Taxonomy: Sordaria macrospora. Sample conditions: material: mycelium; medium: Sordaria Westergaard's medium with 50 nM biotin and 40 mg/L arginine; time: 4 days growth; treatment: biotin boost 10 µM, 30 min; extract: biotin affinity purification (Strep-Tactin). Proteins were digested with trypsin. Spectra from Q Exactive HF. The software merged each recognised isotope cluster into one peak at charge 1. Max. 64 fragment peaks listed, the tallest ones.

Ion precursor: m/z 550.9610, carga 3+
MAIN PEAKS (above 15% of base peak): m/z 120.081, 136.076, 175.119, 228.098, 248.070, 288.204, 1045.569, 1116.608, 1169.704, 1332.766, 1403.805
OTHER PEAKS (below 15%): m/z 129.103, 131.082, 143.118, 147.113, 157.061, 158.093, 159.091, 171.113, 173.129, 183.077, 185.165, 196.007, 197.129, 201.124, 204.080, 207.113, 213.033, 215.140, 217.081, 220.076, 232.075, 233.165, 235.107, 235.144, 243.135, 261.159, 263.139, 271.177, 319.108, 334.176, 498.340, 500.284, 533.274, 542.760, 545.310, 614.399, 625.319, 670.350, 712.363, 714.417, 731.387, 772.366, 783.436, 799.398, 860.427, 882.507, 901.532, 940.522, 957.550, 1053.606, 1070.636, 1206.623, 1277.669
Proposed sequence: SC(+57.02)AYVLSTLRPDLR
Confidence: 0.99
Not ruled out: none
Modified residues: carbamidomethylation on C2
Mass error: +3.2 ppm
Matched intensity: 61%
Cleavages seen: 8 of 13
Precursor neutral mass: 1649.861 Da
Residues the ladder does not order: S1-C2, S7-R10, P11-D12
Ions assigned: 288.20 -> y2 | 1403.81 -> y12 | 1332.77 -> y11 | 136.08 -> imm(Y) | 1169.70 -> y10 | 175.12 -> y1 | 248.07 -> b2 | 1070.64 -> y9 | 173.13 -> internal-LS-CO | 319.11 -> b3 | 201.12 -> internal-LS | 235.11 -> internal-AY | 220.08 -> a2 | 940.52 -> y8-NH3 | 215.14 -> internal-TL | 207.11 -> internal-AY-CO | 334.18 -> internal-AYV | 271.18 -> y2-NH3 | 235.14 -> internal-YV-CO | 1053.61 -> y9-NH3 | 158.09 -> y1-NH3 | 500.28 -> y4 | 263.14 -> internal-YV | 957.55 -> y8 | 204.08 -> internal-C(+57.02)A-CO | 197.13 -> internal-TL-H2O | 232.08 -> internal-C(+57.02)A